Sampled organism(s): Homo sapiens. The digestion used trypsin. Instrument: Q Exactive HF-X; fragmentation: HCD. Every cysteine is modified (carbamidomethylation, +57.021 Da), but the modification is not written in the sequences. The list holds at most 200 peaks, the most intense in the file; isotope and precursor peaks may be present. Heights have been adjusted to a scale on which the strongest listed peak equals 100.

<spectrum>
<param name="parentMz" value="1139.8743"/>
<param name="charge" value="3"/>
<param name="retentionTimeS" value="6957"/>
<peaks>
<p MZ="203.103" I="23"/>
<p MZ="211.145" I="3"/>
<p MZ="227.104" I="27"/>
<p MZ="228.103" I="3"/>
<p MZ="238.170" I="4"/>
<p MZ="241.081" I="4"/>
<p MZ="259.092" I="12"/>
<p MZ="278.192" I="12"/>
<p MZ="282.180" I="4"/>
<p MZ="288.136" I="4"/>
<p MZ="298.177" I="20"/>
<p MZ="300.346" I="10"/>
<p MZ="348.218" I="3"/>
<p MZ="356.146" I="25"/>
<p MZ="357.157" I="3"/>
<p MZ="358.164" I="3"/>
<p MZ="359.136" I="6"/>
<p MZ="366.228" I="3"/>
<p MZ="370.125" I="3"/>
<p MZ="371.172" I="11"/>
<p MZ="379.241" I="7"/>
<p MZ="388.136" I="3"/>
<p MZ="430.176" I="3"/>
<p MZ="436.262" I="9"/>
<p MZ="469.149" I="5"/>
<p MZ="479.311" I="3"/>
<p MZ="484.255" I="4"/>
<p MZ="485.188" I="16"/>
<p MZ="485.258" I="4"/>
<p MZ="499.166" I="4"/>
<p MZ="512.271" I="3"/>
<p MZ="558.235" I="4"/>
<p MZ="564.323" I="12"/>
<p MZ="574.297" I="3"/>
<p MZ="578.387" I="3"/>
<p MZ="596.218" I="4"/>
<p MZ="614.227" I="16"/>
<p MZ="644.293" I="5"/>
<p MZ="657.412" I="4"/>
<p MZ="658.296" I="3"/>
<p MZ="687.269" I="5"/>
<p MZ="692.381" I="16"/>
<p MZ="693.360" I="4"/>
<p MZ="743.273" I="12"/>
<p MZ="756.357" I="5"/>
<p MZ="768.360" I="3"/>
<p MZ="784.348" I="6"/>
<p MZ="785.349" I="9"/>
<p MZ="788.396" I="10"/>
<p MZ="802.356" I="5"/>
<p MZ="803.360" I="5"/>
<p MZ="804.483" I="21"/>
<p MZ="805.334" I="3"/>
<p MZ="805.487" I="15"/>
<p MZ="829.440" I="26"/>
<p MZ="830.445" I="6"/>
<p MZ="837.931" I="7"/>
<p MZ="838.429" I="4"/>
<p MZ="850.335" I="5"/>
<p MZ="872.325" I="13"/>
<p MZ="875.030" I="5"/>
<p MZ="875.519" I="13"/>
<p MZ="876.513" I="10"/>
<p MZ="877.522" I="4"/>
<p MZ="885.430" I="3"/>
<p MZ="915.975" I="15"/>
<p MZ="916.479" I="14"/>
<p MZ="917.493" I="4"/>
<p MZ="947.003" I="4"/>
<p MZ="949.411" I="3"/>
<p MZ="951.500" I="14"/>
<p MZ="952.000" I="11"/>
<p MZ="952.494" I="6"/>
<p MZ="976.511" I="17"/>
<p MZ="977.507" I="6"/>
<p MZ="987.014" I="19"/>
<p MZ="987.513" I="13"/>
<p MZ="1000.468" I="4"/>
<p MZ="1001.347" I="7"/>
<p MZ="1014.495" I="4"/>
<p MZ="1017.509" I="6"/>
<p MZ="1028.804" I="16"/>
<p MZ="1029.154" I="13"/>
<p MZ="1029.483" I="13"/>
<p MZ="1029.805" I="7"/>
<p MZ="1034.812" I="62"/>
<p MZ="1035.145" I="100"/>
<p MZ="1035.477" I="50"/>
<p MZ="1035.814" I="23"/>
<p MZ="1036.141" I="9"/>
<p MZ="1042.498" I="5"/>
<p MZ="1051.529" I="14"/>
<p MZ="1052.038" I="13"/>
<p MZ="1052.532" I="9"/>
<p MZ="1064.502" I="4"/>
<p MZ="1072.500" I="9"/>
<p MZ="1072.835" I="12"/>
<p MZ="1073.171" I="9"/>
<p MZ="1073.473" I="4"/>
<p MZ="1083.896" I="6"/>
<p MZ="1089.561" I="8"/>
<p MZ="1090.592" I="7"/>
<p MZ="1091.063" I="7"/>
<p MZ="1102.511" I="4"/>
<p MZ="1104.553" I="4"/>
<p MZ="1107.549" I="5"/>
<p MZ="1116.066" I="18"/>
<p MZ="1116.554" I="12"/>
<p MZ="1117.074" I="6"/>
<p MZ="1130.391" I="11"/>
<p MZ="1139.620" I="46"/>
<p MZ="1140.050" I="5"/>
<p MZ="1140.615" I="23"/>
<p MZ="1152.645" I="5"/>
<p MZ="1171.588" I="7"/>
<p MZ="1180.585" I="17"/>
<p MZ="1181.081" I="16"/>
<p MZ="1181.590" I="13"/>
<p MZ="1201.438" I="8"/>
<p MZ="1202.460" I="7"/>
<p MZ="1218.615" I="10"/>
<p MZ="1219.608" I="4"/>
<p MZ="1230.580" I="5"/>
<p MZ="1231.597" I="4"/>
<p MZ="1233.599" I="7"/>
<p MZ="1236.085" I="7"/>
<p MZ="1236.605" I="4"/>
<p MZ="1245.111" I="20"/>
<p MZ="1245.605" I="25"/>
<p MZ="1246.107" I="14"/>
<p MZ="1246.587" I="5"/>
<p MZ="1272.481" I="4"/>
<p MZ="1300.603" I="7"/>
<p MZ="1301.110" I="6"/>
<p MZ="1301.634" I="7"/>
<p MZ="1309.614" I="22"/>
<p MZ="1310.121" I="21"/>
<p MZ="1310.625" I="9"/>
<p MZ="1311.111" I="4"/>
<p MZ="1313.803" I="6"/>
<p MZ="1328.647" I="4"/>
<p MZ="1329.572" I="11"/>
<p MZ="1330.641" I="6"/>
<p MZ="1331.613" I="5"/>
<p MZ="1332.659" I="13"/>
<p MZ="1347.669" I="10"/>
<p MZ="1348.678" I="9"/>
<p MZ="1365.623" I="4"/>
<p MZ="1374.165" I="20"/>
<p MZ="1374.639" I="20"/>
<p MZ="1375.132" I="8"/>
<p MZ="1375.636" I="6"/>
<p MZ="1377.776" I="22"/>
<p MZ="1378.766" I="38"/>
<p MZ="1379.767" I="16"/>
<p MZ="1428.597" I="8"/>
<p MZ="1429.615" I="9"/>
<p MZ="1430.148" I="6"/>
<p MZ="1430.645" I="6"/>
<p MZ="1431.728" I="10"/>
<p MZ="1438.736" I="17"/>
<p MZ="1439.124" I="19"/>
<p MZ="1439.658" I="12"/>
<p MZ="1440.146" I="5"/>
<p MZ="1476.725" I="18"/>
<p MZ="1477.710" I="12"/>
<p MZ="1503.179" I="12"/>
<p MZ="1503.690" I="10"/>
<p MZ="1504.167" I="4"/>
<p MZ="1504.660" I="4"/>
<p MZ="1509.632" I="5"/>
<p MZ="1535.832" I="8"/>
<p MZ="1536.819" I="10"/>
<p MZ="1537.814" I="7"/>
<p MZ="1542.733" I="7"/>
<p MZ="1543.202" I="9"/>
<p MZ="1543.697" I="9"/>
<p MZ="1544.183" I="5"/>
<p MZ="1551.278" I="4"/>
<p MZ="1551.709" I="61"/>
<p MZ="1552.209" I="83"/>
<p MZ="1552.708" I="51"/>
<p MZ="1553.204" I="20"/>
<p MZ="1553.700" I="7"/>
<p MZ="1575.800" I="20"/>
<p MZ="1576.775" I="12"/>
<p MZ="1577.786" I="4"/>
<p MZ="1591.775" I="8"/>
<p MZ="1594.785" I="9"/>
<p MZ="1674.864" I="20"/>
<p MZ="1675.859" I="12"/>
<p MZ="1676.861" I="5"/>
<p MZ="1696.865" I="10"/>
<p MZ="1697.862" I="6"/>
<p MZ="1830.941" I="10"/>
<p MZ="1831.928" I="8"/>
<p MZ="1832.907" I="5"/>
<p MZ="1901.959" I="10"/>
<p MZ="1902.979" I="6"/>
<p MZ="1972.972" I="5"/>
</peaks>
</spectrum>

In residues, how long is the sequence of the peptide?
Residue count: 30.

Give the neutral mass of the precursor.
From (m/z − 1.00728) × 3 we get 3416.601 Da.

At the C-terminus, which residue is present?
Arginine, written R.

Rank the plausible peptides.
TTIPEEEEEEEEAAGVVVEEELFHQQGTPR[+6.0201]
Certainty: confident
Alternatives: -

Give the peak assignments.
1035.145,y27³⁺ iso1
1552.209,y27²⁺ iso1
1034.812,y27³⁺
1551.709,y27²⁺
1552.708,y27²⁺ iso2
1035.477,y27³⁺ iso2
227.104,PE internal
829.440,y7
1245.605,y22²⁺ iso1
356.146,PEE internal
203.103,b2
1035.814,y27³⁺ iso3
1309.614,y23²⁺
1310.121,y23²⁺ iso1
1674.864,y14
1575.800,y13
1245.111,y22²⁺
1553.204,y27²⁺ iso3
298.177,b3-H2O
1374.165,y24²⁺
987.014,y18²⁺
1116.066,y20²⁺
1476.725,y12
1180.585,y21²⁺
976.511,y8
1181.081,y21²⁺ iso1
692.381,y6
485.188,PEEE internal
915.975,y16²⁺
916.479,y16²⁺ iso1
1051.529,y19²⁺
951.500,y17²⁺
1246.107,y22²⁺ iso2
1181.590,y21²⁺ iso2
1052.038,y19²⁺ iso1
987.513,y18²⁺ iso1
278.192,y2
743.273,PEEEEE internal
1072.835,y28³⁺ iso1
1675.859,y14 iso1
259.092,EE internal
564.323,y5
1503.179,y26²⁺
952.000,y17²⁺ iso1
1830.941,y16
1347.669,y11
1218.615,y10
788.396,y13²⁺
1901.959,y17
1503.690,y26²⁺ iso1
1072.500,y28³⁺
1052.532,y19²⁺ iso2
1310.625,y23²⁺ iso2
1543.202,y27-NH3²⁺
1073.171,y28³⁺ iso2
1543.697,y27-NH3²⁺ iso1
436.262,y4
1348.678,y11 iso1
837.931,y14²⁺
1236.085,y22-H2O²⁺
1300.603,y23-H2O²⁺
1171.588,y21-H2O²⁺
379.241,y3
1542.733,y27-H2O²⁺
1430.645,y25-NH3²⁺ iso1
830.445,y7 iso1
977.507,y8 iso1
952.494,y17²⁺ iso2
1301.110,y23-H2O²⁺ iso1
1330.641,y11-NH3
1430.148,y25-NH3²⁺
1107.549,y20-NH3²⁺
1676.861,y14 iso2
1365.623,y24-NH3²⁺
1219.608,y10 iso1
241.081,EE-H2O internal
838.429,y14²⁺ iso1
1236.605,y22-NH3²⁺
388.136,EEE internal
358.164,VEE internal
211.145,IP internal
370.125,EEE-H2O internal